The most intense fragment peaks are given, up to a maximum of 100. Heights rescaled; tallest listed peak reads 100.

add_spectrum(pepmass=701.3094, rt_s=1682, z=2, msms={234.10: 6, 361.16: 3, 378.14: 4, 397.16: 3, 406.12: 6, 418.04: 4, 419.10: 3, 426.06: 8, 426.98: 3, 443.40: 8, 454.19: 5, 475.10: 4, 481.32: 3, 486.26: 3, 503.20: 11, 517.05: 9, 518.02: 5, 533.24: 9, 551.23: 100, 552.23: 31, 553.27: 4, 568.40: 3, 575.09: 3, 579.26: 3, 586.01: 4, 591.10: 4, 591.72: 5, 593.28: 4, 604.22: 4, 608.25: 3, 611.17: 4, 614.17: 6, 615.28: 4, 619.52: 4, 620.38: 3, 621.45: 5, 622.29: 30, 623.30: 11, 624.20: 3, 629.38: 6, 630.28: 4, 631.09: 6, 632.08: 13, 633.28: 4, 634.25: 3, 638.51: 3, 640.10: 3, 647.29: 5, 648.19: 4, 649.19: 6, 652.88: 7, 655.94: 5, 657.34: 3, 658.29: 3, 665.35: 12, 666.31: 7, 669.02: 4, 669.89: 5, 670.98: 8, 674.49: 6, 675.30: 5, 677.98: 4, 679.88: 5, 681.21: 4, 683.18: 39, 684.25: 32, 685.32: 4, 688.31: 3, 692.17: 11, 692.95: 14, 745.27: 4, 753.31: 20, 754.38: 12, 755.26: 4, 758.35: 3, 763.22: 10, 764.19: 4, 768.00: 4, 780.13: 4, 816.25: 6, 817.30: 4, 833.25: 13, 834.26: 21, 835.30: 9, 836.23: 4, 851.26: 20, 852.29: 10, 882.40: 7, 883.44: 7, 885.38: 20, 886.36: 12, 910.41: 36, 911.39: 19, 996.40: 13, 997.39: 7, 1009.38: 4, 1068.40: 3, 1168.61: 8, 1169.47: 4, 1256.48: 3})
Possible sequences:
1. YGGGANEMAPGYSK (confident)
Mods: none | Chemical formula: C60H88N16O21S | Calculated monoisotopic mass: 1400.6031 Da | Mass error: +0.8 ppm | Explained intensity: 44%
Annotation:
m/z 551.23: y5
m/z 552.23: y5 iso1
m/z 622.29: y6
m/z 834.26: b9-NH3
m/z 753.31: y7
m/z 851.26: b9
m/z 833.25: b9-H2O
m/z 996.40: y9
m/z 754.38: y7 iso1
m/z 692.17: prec-H2O(2+)
m/z 623.30: y6 iso1
m/z 503.20: b6-NH3
m/z 763.22: b8-NH3
m/z 852.29: b9 iso1
m/z 835.30: b9-NH3 iso1
m/z 533.24: y5-H2O
m/z 882.40: y8
m/z 997.39: y9 iso1
m/z 649.19: b7
m/z 406.12: b5
m/z 234.10: y2
m/z 454.19: y4
m/z 604.22: y6-H2O
m/z 378.14: a5
m/z 764.19: b8-NH3 iso1
m/z 397.16: y3

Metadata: Proteins were cut into peptides with trypsin. MS/MS fragmentation: CID. Fragment tolerance: 0.5 m/z.